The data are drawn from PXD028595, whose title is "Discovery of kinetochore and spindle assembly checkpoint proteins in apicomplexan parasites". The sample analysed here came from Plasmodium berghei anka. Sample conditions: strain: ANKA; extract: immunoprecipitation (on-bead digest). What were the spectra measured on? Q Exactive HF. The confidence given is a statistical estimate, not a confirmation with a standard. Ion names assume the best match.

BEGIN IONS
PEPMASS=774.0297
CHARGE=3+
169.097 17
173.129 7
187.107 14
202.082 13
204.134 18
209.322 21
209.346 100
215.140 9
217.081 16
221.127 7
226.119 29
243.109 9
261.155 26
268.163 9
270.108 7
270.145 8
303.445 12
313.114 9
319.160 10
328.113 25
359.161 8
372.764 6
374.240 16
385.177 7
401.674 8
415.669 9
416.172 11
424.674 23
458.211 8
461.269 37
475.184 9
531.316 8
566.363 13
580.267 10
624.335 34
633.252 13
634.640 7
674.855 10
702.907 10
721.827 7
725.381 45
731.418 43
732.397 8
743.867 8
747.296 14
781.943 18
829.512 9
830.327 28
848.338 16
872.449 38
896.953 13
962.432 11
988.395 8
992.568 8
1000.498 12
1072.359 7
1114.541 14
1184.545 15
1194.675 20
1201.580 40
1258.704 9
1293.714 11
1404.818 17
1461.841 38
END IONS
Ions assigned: no ion series assigned
Leading candidate: unidentified
Neutral mass: 2319.067 Da